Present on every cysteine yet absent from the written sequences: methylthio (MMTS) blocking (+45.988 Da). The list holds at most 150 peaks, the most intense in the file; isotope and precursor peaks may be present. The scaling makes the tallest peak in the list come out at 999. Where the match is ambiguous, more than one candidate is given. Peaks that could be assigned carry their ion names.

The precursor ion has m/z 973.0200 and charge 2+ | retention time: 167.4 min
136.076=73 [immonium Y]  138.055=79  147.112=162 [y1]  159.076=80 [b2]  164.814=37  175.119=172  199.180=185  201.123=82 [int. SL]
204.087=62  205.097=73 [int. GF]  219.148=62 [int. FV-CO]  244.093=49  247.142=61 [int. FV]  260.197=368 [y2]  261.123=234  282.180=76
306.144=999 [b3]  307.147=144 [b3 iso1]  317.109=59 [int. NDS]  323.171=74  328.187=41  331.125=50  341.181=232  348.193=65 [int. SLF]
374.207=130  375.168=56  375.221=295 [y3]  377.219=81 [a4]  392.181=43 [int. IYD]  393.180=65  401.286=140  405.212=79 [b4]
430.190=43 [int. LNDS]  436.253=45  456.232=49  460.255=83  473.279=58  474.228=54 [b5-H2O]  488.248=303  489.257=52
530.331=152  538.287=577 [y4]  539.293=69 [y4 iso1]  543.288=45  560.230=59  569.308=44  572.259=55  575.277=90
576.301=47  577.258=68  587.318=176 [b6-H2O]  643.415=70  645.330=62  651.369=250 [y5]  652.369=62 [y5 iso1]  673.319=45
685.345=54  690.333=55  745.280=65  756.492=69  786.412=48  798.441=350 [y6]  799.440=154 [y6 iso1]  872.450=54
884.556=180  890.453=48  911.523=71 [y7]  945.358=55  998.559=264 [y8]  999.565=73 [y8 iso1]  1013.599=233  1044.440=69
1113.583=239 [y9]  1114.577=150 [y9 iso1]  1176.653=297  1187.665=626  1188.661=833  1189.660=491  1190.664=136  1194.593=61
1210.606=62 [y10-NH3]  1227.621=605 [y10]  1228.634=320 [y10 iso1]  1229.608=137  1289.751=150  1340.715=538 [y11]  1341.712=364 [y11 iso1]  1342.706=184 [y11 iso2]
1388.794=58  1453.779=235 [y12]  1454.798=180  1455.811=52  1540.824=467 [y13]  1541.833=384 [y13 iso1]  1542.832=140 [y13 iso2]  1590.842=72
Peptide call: TGFVSLLNDSLFIYDLK, 0.99
Modifications: none | Formula: C92H141N19O27 | Calculated mass: 1944.0244 Da | Precursor mass error: +0.5 ppm | Matched intensity: 55% | Backbone bonds with an ion: 15 of 16 | Protein match: Protein DSE1 (DSE1, P40077) | Residues: 225-241 | Species: Saccharomyces cerevisiae | Neutral mass: 1944.025 Da | Residues the ladder does not order: T1-G2

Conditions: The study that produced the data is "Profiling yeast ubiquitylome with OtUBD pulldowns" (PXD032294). Derived from Saccharomyces cerevisiae. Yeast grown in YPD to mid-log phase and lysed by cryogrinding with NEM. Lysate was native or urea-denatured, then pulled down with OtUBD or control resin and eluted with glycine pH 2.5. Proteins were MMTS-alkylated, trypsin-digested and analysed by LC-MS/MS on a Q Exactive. Sample conditions: material: whole cell lysate, affinity pulldown eluate; medium: YPD; time: mid-exponential phase. Proteins were cut into peptides with trypsin. For these measurements the instrument was Q Exactive.